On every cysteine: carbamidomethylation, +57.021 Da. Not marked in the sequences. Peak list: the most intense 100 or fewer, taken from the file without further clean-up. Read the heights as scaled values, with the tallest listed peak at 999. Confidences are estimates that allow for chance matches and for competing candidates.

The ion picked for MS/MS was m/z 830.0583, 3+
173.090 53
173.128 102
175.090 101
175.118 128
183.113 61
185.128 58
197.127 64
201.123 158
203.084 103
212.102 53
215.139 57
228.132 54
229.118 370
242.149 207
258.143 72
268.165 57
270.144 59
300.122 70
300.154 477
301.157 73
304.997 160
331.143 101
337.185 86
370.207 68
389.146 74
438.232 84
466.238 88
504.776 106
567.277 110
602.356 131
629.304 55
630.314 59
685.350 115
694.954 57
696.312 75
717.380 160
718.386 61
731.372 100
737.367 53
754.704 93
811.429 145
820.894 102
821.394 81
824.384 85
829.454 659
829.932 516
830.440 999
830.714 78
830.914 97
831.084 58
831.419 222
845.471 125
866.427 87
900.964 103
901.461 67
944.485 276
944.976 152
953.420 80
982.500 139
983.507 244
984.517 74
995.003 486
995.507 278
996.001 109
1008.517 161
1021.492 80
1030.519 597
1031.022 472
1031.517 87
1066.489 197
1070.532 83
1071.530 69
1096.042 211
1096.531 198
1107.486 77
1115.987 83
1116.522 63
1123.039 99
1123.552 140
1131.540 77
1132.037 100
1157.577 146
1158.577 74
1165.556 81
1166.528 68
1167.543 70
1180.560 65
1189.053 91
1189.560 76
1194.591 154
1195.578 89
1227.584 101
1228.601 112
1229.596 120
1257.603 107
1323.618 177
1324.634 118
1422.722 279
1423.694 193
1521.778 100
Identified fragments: 438.232 = y3+; 567.277 = y4+; 696.312 = y5+; 824.384 = y6+; 953.420 = y7+; 1066.489 = y8+; 1165.556 = y9+; 242.149 = b2+; 370.207 = b3+; 1323.618 = b10+; 1107.486 = b17++; 258.143 = y2-NH3+
Best candidate: LQQFFNHNM(+15.99)FVLEQEEYQK
Probability: 90%
Matched intensity: 9%
Cleavages seen: 10 of 18
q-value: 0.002

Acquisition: The peptides result from digestion with trypsin. Fragmentation: HCD; instrument: Q Exactive HF-X.